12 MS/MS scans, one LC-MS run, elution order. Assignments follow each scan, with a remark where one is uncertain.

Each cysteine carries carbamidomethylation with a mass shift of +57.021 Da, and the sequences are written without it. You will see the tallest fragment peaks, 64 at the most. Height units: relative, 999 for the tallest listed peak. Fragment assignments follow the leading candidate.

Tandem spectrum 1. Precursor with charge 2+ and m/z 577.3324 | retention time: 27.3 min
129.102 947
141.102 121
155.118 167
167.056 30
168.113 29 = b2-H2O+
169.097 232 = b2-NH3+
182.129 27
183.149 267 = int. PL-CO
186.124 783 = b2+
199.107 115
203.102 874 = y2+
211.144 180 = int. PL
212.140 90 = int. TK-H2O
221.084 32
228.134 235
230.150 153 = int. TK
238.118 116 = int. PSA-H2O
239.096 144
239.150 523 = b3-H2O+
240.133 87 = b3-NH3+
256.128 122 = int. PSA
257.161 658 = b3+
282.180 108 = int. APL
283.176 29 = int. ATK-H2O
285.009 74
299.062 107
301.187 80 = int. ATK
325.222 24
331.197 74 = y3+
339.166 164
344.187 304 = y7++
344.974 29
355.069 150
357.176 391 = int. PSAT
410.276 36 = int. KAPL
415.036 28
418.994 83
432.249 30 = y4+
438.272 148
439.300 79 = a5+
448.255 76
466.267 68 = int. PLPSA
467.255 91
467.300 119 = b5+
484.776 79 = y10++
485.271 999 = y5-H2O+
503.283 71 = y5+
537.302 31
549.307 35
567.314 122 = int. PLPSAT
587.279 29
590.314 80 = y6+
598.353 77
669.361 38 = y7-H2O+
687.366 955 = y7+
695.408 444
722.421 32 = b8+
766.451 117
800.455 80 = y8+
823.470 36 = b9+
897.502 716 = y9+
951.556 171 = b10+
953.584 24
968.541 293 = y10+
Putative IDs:
  GKAPLPSATKPS (99%)

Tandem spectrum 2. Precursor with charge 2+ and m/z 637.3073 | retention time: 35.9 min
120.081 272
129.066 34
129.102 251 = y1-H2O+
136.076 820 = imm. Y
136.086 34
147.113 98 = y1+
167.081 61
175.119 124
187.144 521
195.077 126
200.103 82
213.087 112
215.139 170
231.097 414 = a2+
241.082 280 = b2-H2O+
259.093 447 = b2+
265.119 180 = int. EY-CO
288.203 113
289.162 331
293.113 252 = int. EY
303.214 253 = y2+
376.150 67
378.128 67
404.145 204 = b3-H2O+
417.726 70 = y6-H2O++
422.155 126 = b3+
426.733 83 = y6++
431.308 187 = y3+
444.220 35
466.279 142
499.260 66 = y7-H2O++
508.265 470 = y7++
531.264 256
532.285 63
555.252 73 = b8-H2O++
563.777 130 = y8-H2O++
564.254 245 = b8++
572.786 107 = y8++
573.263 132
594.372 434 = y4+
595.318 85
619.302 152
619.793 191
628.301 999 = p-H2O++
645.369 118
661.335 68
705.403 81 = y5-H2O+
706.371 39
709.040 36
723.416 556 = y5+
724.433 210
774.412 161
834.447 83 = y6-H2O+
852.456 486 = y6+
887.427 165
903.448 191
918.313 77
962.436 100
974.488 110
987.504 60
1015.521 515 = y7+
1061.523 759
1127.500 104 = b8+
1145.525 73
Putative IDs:
  EEYEEYKRK (99%)

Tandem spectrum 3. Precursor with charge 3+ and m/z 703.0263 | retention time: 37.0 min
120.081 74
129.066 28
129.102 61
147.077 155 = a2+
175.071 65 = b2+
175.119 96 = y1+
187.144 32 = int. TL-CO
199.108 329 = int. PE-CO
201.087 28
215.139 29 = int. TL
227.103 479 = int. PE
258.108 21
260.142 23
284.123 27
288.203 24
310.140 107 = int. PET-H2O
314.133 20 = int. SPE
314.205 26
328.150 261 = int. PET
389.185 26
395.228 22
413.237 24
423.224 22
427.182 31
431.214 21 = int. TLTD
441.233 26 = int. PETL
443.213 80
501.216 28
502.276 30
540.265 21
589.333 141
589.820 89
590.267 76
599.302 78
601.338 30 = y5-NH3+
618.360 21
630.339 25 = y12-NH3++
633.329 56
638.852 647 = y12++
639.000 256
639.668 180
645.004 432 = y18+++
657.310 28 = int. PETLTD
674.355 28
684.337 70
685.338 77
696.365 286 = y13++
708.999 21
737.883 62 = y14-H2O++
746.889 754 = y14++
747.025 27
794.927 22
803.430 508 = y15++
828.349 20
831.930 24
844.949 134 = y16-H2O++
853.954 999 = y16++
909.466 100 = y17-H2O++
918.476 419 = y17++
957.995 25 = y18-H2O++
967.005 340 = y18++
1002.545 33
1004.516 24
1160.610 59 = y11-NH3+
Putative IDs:
  SSPETLTDVGTSSQVSSLRR (90%)

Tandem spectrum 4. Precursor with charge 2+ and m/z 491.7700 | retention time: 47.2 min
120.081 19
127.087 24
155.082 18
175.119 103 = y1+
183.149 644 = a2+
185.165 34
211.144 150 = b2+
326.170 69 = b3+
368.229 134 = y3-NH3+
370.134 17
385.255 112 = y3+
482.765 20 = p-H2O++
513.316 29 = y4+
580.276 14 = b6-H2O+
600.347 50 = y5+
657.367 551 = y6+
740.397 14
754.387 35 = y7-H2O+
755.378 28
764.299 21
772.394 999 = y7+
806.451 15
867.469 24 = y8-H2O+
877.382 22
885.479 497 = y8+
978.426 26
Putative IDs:
  PLN(deam)GSQPIR (99%)

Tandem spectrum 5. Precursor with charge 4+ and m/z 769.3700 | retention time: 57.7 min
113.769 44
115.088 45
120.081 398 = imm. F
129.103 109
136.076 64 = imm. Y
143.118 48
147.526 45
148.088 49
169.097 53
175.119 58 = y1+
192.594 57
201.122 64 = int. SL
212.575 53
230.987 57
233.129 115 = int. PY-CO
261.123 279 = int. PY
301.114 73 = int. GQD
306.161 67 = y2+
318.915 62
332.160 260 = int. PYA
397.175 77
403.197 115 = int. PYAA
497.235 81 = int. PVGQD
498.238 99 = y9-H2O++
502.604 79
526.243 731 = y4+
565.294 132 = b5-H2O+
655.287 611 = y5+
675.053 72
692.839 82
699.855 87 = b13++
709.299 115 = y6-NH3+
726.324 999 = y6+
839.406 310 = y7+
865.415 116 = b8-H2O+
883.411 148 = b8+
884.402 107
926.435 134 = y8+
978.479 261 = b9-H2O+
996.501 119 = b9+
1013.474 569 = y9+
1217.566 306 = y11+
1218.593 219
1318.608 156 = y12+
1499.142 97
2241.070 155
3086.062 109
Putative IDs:
  Q(deam)EKPVGQDIPYAAMGGLTGFSSLAEGYMR (70%)
  QEKPVGQ(deam)DIPYAAMGGLTGFSSLAEGYMR (20%)
The site of the modification is ambiguous.

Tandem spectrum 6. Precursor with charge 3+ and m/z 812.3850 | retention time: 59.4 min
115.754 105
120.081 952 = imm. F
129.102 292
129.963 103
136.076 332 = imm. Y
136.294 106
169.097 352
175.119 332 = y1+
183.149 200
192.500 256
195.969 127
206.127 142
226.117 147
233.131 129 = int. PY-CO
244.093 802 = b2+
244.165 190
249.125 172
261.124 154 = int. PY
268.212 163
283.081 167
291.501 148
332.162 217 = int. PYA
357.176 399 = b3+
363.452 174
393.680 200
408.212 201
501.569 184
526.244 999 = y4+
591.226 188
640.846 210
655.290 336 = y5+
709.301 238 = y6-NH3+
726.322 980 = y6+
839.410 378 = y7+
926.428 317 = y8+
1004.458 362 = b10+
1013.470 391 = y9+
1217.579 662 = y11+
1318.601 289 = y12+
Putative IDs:
  QDIPYAAMGGLTGFSSLAEGYMR (99%)

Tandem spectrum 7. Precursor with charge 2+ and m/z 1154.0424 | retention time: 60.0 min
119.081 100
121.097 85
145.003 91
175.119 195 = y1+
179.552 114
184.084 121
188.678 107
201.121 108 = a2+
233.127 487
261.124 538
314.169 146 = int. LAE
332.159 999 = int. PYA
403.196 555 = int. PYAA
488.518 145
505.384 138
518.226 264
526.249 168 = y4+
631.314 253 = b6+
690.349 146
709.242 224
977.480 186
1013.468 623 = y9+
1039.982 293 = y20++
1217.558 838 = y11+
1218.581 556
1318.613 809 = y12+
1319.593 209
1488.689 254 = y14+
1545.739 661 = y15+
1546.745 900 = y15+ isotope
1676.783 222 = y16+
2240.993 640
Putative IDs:
  DIPYAAMGGLTGFSSLAEGYMR (90%)

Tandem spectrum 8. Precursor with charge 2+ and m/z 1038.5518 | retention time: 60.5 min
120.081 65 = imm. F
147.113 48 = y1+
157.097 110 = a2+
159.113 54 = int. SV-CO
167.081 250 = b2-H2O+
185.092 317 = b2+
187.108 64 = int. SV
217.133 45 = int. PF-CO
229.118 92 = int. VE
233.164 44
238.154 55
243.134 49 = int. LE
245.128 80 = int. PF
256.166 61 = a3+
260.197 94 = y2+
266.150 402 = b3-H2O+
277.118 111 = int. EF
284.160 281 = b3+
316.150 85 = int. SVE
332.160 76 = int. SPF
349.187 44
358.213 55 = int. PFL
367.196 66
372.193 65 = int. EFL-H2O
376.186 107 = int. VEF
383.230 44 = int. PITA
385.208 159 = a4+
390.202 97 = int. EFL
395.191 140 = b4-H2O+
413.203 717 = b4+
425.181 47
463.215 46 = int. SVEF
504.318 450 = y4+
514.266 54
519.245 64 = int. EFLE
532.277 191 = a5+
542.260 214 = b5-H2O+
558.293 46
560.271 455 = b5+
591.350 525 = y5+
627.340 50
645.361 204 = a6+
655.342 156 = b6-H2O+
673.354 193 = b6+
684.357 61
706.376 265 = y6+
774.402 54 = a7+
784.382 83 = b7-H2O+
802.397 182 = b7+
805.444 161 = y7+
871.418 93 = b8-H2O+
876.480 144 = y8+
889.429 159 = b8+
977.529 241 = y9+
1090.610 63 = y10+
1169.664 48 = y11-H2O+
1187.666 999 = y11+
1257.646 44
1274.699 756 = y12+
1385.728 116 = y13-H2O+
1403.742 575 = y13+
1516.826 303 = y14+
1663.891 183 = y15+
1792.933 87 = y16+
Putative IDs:
  PSVEFLESPITAVDSPFLK (99%)

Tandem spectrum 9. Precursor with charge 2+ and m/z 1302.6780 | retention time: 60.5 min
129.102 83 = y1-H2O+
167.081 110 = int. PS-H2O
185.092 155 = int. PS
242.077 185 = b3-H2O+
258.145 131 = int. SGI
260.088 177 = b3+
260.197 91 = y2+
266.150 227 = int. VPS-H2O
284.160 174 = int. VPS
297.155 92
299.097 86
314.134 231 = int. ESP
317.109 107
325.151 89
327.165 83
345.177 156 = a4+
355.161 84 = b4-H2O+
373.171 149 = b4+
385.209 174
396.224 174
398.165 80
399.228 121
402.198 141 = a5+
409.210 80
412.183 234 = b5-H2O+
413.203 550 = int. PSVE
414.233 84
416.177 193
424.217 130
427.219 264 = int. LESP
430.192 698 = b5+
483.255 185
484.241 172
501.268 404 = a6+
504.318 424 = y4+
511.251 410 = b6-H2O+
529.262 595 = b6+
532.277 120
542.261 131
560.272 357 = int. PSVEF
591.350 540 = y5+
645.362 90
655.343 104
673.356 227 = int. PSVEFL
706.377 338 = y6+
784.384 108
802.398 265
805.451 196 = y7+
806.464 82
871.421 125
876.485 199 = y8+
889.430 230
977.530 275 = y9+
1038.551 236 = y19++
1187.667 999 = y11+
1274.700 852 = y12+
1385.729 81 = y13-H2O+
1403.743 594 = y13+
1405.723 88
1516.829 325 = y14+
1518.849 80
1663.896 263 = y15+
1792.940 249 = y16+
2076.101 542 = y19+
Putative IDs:
  DSGIGVPSVEFLESPITAVDSPFLK (99%)

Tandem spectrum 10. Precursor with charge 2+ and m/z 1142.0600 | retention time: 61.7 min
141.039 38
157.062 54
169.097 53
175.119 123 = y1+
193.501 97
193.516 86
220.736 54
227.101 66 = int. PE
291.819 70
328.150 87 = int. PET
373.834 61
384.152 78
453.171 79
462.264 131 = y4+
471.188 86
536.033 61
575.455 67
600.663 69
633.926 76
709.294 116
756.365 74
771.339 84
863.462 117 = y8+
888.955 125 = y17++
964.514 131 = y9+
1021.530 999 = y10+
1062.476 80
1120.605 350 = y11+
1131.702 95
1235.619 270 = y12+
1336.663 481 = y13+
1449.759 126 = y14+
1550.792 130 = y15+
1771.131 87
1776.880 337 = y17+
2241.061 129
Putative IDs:
  ASSSSSPETLTDVGTSSQVSSLR (90%)

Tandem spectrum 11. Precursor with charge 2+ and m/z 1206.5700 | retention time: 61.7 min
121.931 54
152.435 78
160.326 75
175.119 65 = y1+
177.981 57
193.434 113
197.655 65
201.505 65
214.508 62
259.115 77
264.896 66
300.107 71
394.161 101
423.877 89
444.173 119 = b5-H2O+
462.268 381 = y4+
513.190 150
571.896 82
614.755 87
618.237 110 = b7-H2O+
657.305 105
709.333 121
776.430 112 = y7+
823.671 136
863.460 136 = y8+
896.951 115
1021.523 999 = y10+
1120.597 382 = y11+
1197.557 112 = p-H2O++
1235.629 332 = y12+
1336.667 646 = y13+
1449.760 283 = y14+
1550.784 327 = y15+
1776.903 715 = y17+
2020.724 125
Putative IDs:
  Q(deam)ASSSSSPETLTDVGTSSQVSSLR (85%)
  QASSSSSPETLTDVGTSSQVSSLR with an M+1 precursor (5%)
The extra dalton could be deamidation or an isotope peak.

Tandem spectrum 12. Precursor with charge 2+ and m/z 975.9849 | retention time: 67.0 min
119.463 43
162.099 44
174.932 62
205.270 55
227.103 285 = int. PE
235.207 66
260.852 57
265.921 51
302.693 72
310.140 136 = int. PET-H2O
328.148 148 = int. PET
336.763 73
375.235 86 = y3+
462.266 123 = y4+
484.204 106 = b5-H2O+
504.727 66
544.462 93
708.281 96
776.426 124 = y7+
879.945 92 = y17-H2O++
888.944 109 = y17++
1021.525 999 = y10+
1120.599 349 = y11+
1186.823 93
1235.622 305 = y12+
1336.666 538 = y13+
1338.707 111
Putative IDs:
  SSPETLTDVGTSSQVSSLR (90%)

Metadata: The sample analysed here came from Homo sapiens. Fragmentation mode: HCD.